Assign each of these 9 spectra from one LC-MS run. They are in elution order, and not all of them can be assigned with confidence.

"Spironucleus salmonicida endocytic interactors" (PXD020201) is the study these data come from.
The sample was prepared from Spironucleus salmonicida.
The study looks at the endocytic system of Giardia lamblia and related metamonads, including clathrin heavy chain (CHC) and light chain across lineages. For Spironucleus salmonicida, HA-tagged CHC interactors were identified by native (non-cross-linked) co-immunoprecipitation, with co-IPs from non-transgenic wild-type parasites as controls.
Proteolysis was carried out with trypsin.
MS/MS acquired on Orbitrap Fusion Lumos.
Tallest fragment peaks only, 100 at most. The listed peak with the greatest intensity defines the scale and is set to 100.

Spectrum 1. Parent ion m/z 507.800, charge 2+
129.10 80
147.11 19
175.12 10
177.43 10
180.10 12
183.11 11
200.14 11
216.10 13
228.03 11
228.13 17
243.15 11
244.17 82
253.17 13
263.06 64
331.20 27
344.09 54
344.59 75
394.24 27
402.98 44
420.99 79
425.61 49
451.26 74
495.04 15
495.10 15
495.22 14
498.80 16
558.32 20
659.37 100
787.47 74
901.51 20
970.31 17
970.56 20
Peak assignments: y1 +K 147.11, y2 +P 244.17, y3 +S 331.20, y5 +NI 558.32, y6 +T 659.37, y7 +K 787.47, y7^2 394.24, y8 +N 901.51, y8^2 451.26, b2 +IN 228.13, y1-H2O 129.10, a2 200.14, precursor-H2O^2 498.80, TN internal 216.10, NK internal 243.15
Proposed peptide: INKTNISPK
Probability correct: 99%
Theoretical neutral mass: 1013.5869 Da | Bond coverage: 7 of 8

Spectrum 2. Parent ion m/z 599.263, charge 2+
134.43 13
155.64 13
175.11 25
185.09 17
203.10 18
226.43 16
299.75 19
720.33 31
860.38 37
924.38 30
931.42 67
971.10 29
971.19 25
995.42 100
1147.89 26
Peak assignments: y6 720.33, y8 +GM[Oxidation] 924.38, y9 +A 995.42, b2 +TT 203.10, y8-CH4SO 860.38, y9-CH4SO 931.42, b2-H2O 185.09, a2 175.11
Proposed peptide: TTAGM[Oxidation]NSDWAK
Probability correct: 90%
Theoretical neutral mass: 1196.5132 Da | Bond coverage: 3 of 10

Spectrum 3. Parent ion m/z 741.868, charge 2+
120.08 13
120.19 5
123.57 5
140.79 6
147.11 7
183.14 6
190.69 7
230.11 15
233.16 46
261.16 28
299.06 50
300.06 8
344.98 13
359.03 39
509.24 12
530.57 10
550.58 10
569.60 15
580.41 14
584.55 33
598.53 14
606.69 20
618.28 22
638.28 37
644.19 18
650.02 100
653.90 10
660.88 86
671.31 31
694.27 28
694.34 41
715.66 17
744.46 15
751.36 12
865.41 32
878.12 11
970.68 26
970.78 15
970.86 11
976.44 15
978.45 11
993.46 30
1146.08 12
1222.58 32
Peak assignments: y1 +K 147.11, y4 +TNM[Oxidation] 509.24, y5 +E 638.28, y6 +I 751.36, y7 +N 865.41, y8 +Q 993.46, y10 +TQ 1222.58, b2 +FL 261.16, y8-NH3 976.44, a2 233.16, immonium F 120.08
Proposed peptide: FLTQQNIETNM[Oxidation]K
Probability correct: 99%
Theoretical neutral mass: 1481.7184 Da | Bond coverage: 7 of 11

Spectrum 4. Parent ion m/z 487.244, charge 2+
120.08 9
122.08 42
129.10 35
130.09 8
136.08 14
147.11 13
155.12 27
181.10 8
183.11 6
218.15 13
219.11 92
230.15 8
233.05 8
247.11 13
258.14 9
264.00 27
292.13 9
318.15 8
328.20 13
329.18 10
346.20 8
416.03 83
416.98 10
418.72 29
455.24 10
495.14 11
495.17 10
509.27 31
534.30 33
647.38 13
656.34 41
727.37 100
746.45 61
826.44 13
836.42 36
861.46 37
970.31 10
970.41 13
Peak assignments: y1 +K 147.11, y2 +A 218.15, y3 +Q 346.20, y4 +Y 509.27, y5 +F 656.34, y6 +A 727.37, y7 +V 826.44, b2 +M[Oxidation]V 247.11, b3 +A 318.15, y1-H2O 129.10, y1-NH3 130.09, y3-H2O 328.20, y3-NH3 329.18, b2-CH4SO 183.11, a2 219.11, precursor-CH4SO^2 455.24, YQ internal 292.13, immonium F 120.08, immonium Y 136.08
Proposed peptide: M[Oxidation]VAFYQAK
Probability correct: 99%
Theoretical neutral mass: 972.4739 Da | Bond coverage: 7 of 7

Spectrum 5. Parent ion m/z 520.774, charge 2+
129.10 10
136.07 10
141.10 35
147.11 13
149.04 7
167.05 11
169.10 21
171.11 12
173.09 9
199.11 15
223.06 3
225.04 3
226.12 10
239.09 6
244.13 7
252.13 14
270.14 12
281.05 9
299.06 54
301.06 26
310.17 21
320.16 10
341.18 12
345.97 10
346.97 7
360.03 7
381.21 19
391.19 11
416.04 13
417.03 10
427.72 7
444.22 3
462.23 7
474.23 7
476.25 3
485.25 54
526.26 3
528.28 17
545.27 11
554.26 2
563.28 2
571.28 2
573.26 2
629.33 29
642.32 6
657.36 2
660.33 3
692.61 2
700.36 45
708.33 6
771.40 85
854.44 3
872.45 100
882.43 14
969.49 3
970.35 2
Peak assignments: y1 +K 147.11, y2 +Y 310.17, y3 +A 381.21, y4 +F 528.28, y5 +T 629.33, y6 +A 700.36, y7 +A 771.40, y8 +T 872.45, y9^2 +P 485.25, b2 +AP 169.10, b3 +T 270.14, b4 +A 341.18, b7 +ATF 660.33, y1-H2O 129.10, y8-H2O 854.44, y8-H2O^2 427.72, y9-H2O^2 476.25, b3-H2O 252.13, b7-H2O 642.32, a2 141.10, PT-CO internal 171.11, TA internal 173.09, PT internal 199.11, TAA-H2O internal 226.12, TAA internal 244.13, ATF internal 320.16, AATF internal 391.19, immonium Y 136.07
Proposed peptide: APTAATFAYK
Probability correct: 99%
Theoretical neutral mass: 1039.5338 Da | Bond coverage: 9 of 9

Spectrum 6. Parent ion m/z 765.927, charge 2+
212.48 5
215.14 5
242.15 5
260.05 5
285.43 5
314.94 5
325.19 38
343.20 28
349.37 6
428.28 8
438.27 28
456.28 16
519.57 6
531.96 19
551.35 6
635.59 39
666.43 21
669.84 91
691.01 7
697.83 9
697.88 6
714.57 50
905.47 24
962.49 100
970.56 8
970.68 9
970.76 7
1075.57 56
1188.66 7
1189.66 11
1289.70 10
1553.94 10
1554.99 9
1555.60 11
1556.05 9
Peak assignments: y10 905.47, y11 +G 962.49, y12 +I 1075.57, y13 +I 1188.66, y14 +T 1289.70, b3 +GAI 242.15, b4 +T 343.20, b5 +I 456.28, b4-H2O 325.19, b5-H2O 438.27, b6-H2O 551.35, a5 428.28, IT internal 215.14
Proposed peptide: GAITIIGGGDSATAAKK
Probability correct: 90%
Theoretical neutral mass: 1529.8413 Da | Bond coverage: 5 of 16

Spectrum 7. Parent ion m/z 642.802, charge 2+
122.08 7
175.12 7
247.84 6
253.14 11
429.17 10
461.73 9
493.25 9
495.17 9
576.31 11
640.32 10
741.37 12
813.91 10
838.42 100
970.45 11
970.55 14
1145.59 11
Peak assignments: y1 +R 175.12, y4 +GNF 493.25, y5 +F 640.32, y6 +T 741.37, y7 +P 838.42, b5-H2O 429.17
Proposed peptide: SSGNTPTFGNFR
Probability correct: 90%
Theoretical neutral mass: 1283.5895 Da | Bond coverage: 5 of 11

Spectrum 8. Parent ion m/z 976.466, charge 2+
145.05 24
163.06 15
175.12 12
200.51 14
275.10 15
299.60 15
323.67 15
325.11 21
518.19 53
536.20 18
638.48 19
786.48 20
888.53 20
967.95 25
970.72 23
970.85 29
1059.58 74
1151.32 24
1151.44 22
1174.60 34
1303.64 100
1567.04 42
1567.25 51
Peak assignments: y1 +R 175.12, y7 786.48, y10 +GDT 1059.58, y11 +D 1174.60, y12 +E 1303.64, b4 536.20, b2-H2O 275.10, b4-H2O 518.19, precursor-NH3^2 967.95
Proposed peptide: EYQDIEDGDTEILKGAR
Probability correct: 90%
Theoretical neutral mass: 1950.9171 Da | Bond coverage: 6 of 16

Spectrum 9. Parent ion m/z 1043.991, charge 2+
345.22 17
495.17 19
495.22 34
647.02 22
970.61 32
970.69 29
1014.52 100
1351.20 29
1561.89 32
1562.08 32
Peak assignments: y3 +GIR 345.22, y9 1014.52
Proposed peptide: LYTSQEFGM[Oxidation]PEQVTDGIR
Probability correct: 60%
Close rivals: none of these (prob. 40%)